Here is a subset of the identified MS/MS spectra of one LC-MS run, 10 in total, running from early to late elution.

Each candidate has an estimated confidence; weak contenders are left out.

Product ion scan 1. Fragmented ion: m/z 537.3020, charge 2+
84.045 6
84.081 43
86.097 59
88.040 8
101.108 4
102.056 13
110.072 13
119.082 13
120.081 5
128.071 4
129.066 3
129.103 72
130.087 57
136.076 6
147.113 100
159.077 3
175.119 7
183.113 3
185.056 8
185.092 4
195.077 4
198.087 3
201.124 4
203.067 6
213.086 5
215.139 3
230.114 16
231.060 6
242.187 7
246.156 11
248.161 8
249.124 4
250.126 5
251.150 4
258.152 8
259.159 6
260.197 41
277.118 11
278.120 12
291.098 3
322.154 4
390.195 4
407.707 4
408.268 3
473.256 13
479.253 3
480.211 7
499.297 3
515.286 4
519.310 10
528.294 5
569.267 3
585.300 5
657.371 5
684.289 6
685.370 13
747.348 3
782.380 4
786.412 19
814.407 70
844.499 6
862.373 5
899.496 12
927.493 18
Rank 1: TQIRGEELK, probability 99%
Modifications: none | Molecular formula: C45H80N14O16 | Theoretical neutral mass: 1072.5877 Da | Explained intensity: 69% | Bond coverage: 5 of 8 | Protein match: Vitellogenin-6 (vit-6, P18948) | Order not shown by the fragments: T1-Q2, I3-R4, G5-E6
What each peak is:
mz,ion
84.045,immonium E-H2O
84.081,immonium K-NH3
86.097,immonium L/I
101.108,immonium K
102.056,immonium E
129.103,y1-H2O
130.087,y1-NH3
147.113,y1
213.086,b2-NH3
230.114,b2
242.187,y2-H2O
260.197,y2
407.707,b7^2
499.297,b4
528.294,parent-H2O^2
657.371,a6
685.370,b6
786.412,a7
814.407,b7
899.496,a8
927.493,b8

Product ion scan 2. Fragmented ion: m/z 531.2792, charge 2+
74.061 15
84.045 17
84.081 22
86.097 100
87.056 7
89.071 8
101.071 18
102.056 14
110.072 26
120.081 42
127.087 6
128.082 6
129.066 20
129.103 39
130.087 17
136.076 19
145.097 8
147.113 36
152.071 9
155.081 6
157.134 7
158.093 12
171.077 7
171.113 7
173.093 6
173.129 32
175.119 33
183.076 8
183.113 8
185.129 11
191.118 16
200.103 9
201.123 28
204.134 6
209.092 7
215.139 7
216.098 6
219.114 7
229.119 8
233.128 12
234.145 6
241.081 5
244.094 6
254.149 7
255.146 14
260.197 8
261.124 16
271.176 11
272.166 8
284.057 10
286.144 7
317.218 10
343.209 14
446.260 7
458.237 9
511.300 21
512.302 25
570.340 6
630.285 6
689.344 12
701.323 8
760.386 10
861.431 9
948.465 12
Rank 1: LSTANEEGLK, probability 99%
Modifications: none | Molecular formula: C44H76N12O18 | Theoretical neutral mass: 1060.5401 Da | Explained intensity: 44% | Bond coverage: 8 of 9 | Protein match: NADPH--cytochrome P450 reductase (emb-8, Q09590) | Order not shown by the fragments: N5-E6
What each peak is:
mz,ion
74.061,immonium T
84.045,immonium E-H2O
84.081,immonium K-NH3
86.097,immonium L/I
87.056,immonium N
102.056,immonium E
129.103,y1-H2O
130.087,y1-NH3
147.113,y1
173.129,a2
183.113,b2-H2O
201.123,b2
260.197,y2
317.218,y3
446.260,y4
689.344,y6
760.386,y7
861.431,y8
948.465,y9

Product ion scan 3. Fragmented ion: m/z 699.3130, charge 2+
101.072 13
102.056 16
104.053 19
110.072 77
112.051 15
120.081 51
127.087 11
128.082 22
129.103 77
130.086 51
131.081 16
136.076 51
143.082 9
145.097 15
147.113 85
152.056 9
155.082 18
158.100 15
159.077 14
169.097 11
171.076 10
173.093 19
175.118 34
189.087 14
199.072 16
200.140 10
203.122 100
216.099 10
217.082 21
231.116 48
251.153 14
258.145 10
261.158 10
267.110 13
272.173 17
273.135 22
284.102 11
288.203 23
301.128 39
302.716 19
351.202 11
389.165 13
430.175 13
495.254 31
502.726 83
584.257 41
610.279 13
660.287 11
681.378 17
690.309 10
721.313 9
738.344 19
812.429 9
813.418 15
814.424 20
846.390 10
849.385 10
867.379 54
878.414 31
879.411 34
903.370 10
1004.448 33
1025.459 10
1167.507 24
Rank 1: MVYHEQDGSGFK, probability 99%
Modifications: none | Molecular formula: C61H88N16O20S | Theoretical neutral mass: 1396.6082 Da | Explained intensity: 65% | Bond coverage: 8 of 11 | Protein match: Intestinal acid phosphatase (pho-1, Q19076) | Order not shown by the fragments: M1-V2, G8-S9, G10-F11
What each peak is:
mz,ion
101.072,immonium Q
102.056,immonium E
104.053,immonium M
110.072,immonium H
120.081,immonium F
129.103,y1-H2O
130.086,y1-NH3
136.076,immonium Y
147.113,y1
203.122,a2
231.116,b2
267.110,internal HE
273.135,internal YH-CO
301.128,internal YH
351.202,y3
430.175,internal YHE
495.254,y5
502.726,y9^2
584.257,y10^2
610.279,y6
660.287,b5
690.309,parent-H2O^2
721.313,y7-NH3
738.344,y7
849.385,y8-H2O
867.379,y8
903.370,b7
1004.448,y9
1167.507,y10

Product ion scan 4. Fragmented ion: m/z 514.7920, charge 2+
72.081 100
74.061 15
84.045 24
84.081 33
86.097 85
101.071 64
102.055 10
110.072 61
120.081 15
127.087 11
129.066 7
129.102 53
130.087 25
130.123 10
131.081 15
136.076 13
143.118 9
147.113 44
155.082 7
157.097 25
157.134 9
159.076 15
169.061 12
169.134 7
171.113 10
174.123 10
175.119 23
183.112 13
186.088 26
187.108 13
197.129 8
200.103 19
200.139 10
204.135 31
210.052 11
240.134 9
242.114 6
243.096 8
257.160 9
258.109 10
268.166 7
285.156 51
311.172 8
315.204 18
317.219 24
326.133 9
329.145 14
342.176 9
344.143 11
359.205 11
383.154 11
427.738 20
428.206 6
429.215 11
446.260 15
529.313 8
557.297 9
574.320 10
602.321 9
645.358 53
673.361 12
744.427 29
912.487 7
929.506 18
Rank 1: VGQVAQELGK, probability 99%
Modifications: none | Molecular formula: C44H77N13O15 | Theoretical neutral mass: 1027.5662 Da | Explained intensity: 66% | Bond coverage: 9 of 9 | Protein match: High mobility group protein 1.2 (hmg-1.2, Q09390) | Order not shown by the fragments: none
What each peak is:
mz,ion
72.081,immonium V
84.045,immonium E-H2O
84.081,immonium K-NH3
86.097,immonium L/I
101.071,immonium Q
102.055,immonium E
129.102,a2
130.087,y1-NH3
143.118,internal VA-CO
147.113,y1
157.097,b2
171.113,internal VA
186.088,internal GQ
187.108,y2-NH3
200.103,internal AQ
204.135,y2
257.160,a3
258.109,internal QE
285.156,b3
317.219,y3
329.145,internal AQE
427.738,y8-H2O^2
446.260,y4
557.297,y5-NH3
574.320,y5
645.358,y6
744.427,y7
912.487,y9-NH3
929.506,y9

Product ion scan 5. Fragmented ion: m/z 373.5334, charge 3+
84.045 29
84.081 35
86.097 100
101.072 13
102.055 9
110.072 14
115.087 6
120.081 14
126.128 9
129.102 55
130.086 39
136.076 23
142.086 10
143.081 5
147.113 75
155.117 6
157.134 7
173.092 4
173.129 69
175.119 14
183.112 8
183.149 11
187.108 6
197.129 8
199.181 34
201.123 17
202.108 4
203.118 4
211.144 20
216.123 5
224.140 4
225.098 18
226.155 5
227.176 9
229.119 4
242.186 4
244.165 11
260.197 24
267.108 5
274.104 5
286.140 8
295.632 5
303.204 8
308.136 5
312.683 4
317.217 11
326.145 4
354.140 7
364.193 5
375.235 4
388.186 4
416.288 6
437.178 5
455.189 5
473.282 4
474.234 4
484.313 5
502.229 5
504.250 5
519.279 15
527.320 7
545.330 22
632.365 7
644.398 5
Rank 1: TSHEYQLLK, probability 98%
Modifications: none | Molecular formula: C50H79N13O16 | Theoretical neutral mass: 1117.5768 Da | Explained intensity: 50% | Bond coverage: 4 of 8 | Protein match: Rootletin-like coiled-coil domain-containing protein (lfi-1, A0A5E4LWV7) | Order not shown by the fragments: T1-H3, Y5-L7
What each peak is:
mz,ion
84.045,immonium E-H2O
84.081,immonium K-NH3
86.097,immonium L/I
101.072,immonium Q
102.055,immonium E
110.072,immonium H
129.102,y1-H2O
130.086,y1-NH3
136.076,immonium Y
147.113,y1
242.186,y2-H2O
260.197,y2
308.136,b3-H2O
326.145,b3
354.140,internal SHE
437.178,b4-H2O
455.189,b4
484.313,y4-NH3

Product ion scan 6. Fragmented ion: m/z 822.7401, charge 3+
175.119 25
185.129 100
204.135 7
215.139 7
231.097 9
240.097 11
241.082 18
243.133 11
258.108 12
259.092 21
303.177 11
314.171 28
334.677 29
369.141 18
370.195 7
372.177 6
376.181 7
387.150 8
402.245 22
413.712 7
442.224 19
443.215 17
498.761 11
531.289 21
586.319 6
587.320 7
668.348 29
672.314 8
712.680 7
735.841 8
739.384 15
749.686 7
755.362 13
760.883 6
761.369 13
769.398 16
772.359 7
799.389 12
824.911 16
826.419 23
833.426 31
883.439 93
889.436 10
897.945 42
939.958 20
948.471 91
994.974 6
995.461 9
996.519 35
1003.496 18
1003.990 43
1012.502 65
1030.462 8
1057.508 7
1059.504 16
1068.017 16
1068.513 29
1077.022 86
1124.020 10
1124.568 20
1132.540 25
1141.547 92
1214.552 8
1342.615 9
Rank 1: ALEEQTEQREQQLGSAHEVQR, probability 99%
Modifications: none | Molecular formula: C100H164N34O39 | Theoretical neutral mass: 2465.1895 Da | Explained intensity: 91% | Bond coverage: 18 of 20 | Protein match: Spectrin alpha chain (spc-1, Q21408) | Order not shown by the fragments: A1-L2, R9-E10
What each peak is:
mz,ion
175.119,y1
185.129,b2
215.139,internal LE-CO
231.097,internal TE
240.097,internal EQ-H2O
241.082,internal EE-H2O
243.133,internal LE
258.108,internal EQ
259.092,internal EE
303.177,y2
314.171,b3
334.677,y5^2
369.141,internal EEQ-H2O
370.195,y6^2
372.177,internal LEE
387.150,internal EEQ
402.245,y3
413.712,y7^2
442.224,y8^2
443.215,b4
498.761,y9^2
531.289,y4
668.348,y5
672.314,b6
735.841,b12^2
739.384,y6
760.883,y13-NH3^2
761.369,y19^3
769.398,y13^2
824.911,y14-NH3^2
826.419,y7
833.426,y14^2
883.439,y8
889.436,y15-NH3^2
897.945,y15^2
939.958,y16-NH3^2
948.471,y16^2
996.519,y9
1003.496,y17-H2O^2
1003.990,y17-NH3^2
1012.502,y17^2
1068.017,y18-H2O^2
1068.513,y18-H2O^2 iso1
1077.022,y18^2
1124.568,y10
1132.540,y19-H2O^2
1141.547,y19^2
1214.552,b10
1342.615,b11

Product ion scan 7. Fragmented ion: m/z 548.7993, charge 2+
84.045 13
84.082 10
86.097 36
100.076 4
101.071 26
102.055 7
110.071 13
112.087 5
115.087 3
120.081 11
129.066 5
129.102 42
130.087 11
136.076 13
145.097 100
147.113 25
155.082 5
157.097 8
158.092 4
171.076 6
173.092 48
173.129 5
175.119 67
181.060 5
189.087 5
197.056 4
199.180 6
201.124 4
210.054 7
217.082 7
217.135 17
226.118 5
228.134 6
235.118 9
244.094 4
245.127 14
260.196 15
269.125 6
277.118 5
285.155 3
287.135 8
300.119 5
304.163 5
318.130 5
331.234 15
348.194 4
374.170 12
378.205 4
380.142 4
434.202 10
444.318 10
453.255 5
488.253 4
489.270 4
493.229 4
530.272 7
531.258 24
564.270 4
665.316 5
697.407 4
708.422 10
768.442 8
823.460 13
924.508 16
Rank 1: TATDTYLALK, probability 99%
Modifications: none | Molecular formula: C49H81N11O17 | Theoretical neutral mass: 1095.5812 Da | Explained intensity: 52% | Bond coverage: 7 of 9 | Protein match: Carboxypeptidase (ctsa-2, Q94269) | Order not shown by the fragments: T1-A2, T5-Y6
What each peak is:
mz,ion
84.082,immonium K-NH3
86.097,immonium L/I
129.102,y1-H2O
130.087,y1-NH3
136.076,immonium Y
145.097,a2
147.113,y1
155.082,b2-H2O
173.092,b2
189.087,internal TD-CO
217.082,internal TD
260.196,y2
300.119,internal TDT-H2O
318.130,internal TDT
331.234,y3
348.194,internal YLA
380.142,internal DTY
444.318,y4
489.270,y9-H2O^2
493.229,internal DTYL
708.422,y6
823.460,y7
924.508,y8

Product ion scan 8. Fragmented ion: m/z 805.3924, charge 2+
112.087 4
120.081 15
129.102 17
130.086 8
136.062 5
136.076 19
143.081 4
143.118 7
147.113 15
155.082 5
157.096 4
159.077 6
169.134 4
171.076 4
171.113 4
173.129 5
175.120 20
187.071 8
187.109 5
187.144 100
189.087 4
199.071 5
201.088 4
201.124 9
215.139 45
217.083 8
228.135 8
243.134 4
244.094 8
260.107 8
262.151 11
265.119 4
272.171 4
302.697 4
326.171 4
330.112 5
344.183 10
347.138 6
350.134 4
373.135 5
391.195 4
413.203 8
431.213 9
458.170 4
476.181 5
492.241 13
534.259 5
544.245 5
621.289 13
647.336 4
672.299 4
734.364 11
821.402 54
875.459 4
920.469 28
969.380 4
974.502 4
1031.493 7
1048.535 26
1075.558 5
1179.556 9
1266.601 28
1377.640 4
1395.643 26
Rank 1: TIESMQVSLETESR, probability 99%
Modifications: none | Molecular formula: C65H112N18O27S | Theoretical neutral mass: 1608.7665 Da | Explained intensity: 73% | Bond coverage: 12 of 13 | Protein match: MYOsin heavy chain structural genes (myo-5, Q21000) | Order not shown by the fragments: T1-I2
What each peak is:
mz,ion
112.087,immonium R-NH3
173.129,internal SL-CO
175.120,y1
187.109,internal VS
187.144,a2
189.087,internal ES-CO
199.071,internal ES-H2O
201.124,internal SL
215.139,b2
217.083,internal ES
228.135,internal QV
243.134,internal IE
260.107,internal MQ
262.151,y2
326.171,b3-H2O
344.183,b3
347.138,internal SMQ
391.195,y3
413.203,b4-H2O
431.213,b4
476.181,internal ESMQ
492.241,y4
544.245,b5-H2O
621.289,y5
672.299,b6-H2O
734.364,y6
821.402,y7
920.469,y8
1031.493,y9-NH3
1048.535,y9
1179.556,y10
1266.601,y11
1377.640,y12-H2O
1395.643,y12
Probably mixed in: DAGEYTVEVINESGK (2+), giving y1 147.113, b2 187.071, b3 244.094, b4 373.135, y6 647.336, y10 1075.558

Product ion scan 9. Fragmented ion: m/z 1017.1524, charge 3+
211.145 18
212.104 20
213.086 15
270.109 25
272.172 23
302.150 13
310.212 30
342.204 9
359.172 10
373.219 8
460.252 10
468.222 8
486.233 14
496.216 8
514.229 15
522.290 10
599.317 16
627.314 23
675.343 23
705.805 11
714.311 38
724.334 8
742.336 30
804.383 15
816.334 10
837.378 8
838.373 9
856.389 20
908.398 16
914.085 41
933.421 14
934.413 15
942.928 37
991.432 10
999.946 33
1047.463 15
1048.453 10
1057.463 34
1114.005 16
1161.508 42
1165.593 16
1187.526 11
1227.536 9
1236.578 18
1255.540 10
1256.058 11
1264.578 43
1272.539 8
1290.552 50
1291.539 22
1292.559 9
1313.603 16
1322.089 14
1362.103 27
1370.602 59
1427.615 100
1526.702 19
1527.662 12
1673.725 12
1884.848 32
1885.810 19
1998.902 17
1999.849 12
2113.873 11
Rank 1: VPIPDGPFIDNPNFVHENNEESQSTPR, probability 99%
Modifications: none | Molecular formula: C133H197N37O46 | Theoretical neutral mass: 3048.4213 Da | Explained intensity: 74% | Bond coverage: 19 of 26 | Protein match: Solute carrier family 12 member 9 (CELE_T04B8.5, Q6A583) | Order not shown by the fragments: V1-I3, G6-P7, P12-N13, F14-V15, S22-Q23, P26-R27
What each peak is:
mz,ion
211.145,internal PI
212.104,internal NP
213.086,internal PD
270.109,internal PDG
272.172,y2
302.150,internal GPF
310.212,b3
359.172,internal PNF
373.219,y3
460.252,y4
514.229,internal PDGPF
522.290,b5
627.314,internal PDGPFI
675.343,y6
714.311,y12^2
804.383,y7
837.378,y14^2
914.085,y24^3
933.421,y8
934.413,y16-NH3^2
942.928,y16^2
991.432,y17-NH3^2
999.946,y17^2
1047.463,y9
1048.453,y18-H2O^2
1057.463,y18^2
1114.005,y19^2
1161.508,y10
1165.593,b11
1187.526,y20^2
1256.058,y22-NH3^2
1264.578,y22^2
1272.539,y11-H2O
1290.552,y11
1322.089,y23^2
1362.103,y24-NH3^2
1370.602,y24^2
1427.615,y12
1884.848,y16
1998.902,y17

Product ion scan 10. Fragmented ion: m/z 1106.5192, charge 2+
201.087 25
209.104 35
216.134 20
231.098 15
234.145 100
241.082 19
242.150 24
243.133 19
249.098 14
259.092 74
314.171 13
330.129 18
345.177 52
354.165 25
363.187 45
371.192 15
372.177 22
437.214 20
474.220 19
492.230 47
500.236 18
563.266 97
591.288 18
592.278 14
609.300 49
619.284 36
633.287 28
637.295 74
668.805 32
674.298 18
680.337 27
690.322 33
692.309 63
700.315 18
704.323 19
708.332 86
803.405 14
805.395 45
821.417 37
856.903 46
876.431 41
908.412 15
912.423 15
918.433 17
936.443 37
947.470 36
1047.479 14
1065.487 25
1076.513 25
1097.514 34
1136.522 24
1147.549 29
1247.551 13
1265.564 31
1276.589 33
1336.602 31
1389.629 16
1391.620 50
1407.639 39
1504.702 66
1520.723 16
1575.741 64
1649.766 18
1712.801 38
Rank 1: EELQHALDEAEAALEAEESK, probability 99%
Modifications: none | Molecular formula: C92H146N24O39 | Theoretical neutral mass: 2211.0179 Da | Explained intensity: 96% | Bond coverage: 17 of 19 | Protein match: Myosin-4 (unc-54, P02566) | Order not shown by the fragments: S19-K20
What each peak is:
mz,ion
201.087,internal EA
209.104,internal HA
216.134,y2-H2O
231.098,a2
234.145,y2
241.082,b2-H2O
242.150,internal LQ
243.133,internal EL
259.092,b2
314.171,internal ALE
330.129,internal EAE
345.177,y3-H2O
354.165,b3-H2O
363.187,y3
371.192,internal ELQ
372.177,b3
437.214,internal HALD
474.220,y4-H2O
492.230,y4
500.236,b4
563.266,y5
609.300,a5
619.284,b5-H2O
633.287,b11^2
637.295,b5
668.805,b12^2
674.298,y6-H2O
680.337,a6
690.322,b6-H2O
692.309,y6
704.323,b13^2
708.332,b6
803.405,b7-H2O
805.395,y7
821.417,b7
856.903,y16^2
876.431,y8
912.423,y17-NH3^2
918.433,b8-H2O
936.443,b8
947.470,y9
1047.479,b9-H2O
1065.487,b9
1076.513,y10
1097.514,parent-H2O^2
1136.522,b10
1147.549,y11
1247.551,b11-H2O
1265.564,b11
1276.589,y12
1336.602,b12
1389.629,b13-H2O
1391.620,y13
1407.639,b13
1504.702,y14
1520.723,b14
1575.741,y15
1649.766,b15
1712.801,y16

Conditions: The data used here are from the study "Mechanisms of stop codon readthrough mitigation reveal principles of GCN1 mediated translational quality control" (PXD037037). Organisms in this study: Caenorhabditis elegans and Homo sapiens. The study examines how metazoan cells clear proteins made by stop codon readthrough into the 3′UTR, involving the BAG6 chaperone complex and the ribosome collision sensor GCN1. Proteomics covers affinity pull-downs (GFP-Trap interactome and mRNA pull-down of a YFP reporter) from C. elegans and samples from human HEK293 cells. Peptides were generated by digestion with trypsin. Measured on Q Exactive HF (HCD).